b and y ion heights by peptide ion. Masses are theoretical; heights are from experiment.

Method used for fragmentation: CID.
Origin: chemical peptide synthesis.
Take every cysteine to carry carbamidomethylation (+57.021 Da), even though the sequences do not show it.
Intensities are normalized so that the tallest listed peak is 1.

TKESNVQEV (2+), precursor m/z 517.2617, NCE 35
230.150[0.34] b2+
247.129[0.14] y2+
359.193[0.13] b3+
375.187[0.45] y3+
394.201[0.07] b7++
446.225[0.16] b4+
458.722[1.00] b8++
466.738[0.02] y8++
474.256[0.28] y4+
560.267[0.28] b5+
588.299[0.10] y5+
659.336[0.71] b6+
675.331[0.06] y6+
787.394[0.81] b7+
804.373[0.36] y7+
916.437[0.32] b8+
932.468[0.02] y8+

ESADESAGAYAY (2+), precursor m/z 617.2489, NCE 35
182.081[0.22] y1+
217.082[0.04] b2+
253.118[0.35] y2+
288.119[0.02] b3+
403.146[0.05] b4+
416.182[0.73] y3+
487.219[0.13] y4+
532.189[0.59] b5+
544.240[0.35] y5+
690.258[0.33] b7+
702.309[0.70] y7+
747.279[0.08] b8+
818.316[1.00] b9+
831.352[0.07] y8+
946.379[0.03] y9+
981.380[0.53] b10+
1017.416[0.03] y10+
1052.417[0.78] b11+

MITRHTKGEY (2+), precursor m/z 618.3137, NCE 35
182.081[0.01] y1+
245.132[0.03] b2+
346.180[0.01] b3+
368.145[0.01] y3+
370.697[0.02] b6++
434.745[0.35] b7++
445.728[0.04] y7++
463.255[0.14] b8++
496.240[0.31] y4+
502.281[0.11] b4+
527.777[1.00] b9++
552.793[0.08] y9++
597.288[0.10] y5+
639.340[0.15] b5+
734.347[0.07] y6+
740.387[0.16] b6+
868.482[0.26] b7+
890.448[0.03] y7+
925.504[0.05] b8+
991.496[0.16] y8+
1104.580[0.01] y9+

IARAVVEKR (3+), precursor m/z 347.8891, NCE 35
152.111[0.01] y2++
175.119[0.07] y1+
185.128[0.02] b2+
216.632[0.01] y3++
256.171[0.04] b5++
266.166[0.12] y4++
303.214[0.16] y2+
315.700[0.02] y5++
370.227[0.03] b7++
412.267[0.03] b4+
429.269[0.09] y7++
432.257[0.28] y3+
464.788[1.00] y8++
511.335[0.22] b5+
531.325[0.13] y4+
610.404[0.05] b6+
739.446[0.02] b7+

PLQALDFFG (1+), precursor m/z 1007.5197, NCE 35
339.203[0.11] b3+
410.240[0.13] b4+
523.324[0.16] b5+
638.351[0.48] b6+
669.324[0.04] y6+
785.419[0.68] b7+
797.383[0.07] y7+
910.467[0.01] y8+
932.488[1.00] b8+

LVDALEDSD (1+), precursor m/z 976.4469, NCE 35
399.224[0.04] b4+
465.146[0.02] y4+
512.308[0.17] b5+
578.230[0.09] y5+
641.350[0.28] b6+
649.268[0.06] y6+
756.377[0.40] b7+
764.294[1.00] y7+
843.409[0.65] b8+

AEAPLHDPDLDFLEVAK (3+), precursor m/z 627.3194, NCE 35
201.087[0.06] b2+
272.124[0.04] b3+
353.710[0.01] y6++
446.261[0.04] y4+
467.766[0.02] y8++
473.717[0.03] b9++
530.259[0.12] b10++
559.345[0.08] y5+
573.806[0.12] y10++
587.772[0.13] b11++
661.307[0.06] b12++
699.849[0.02] y12++
706.413[0.10] y6+
717.849[0.03] b13++
734.347[0.05] b7+
756.391[0.01] y13++
782.370[0.01] b14++
804.917[0.66] y14++
821.440[0.14] y7+
831.400[0.07] b8+
840.436[1.00] y15++
867.423[0.03] b16++
904.957[0.01] y16++
934.524[0.03] y8+
946.427[0.03] b9+
1146.604[0.02] y10+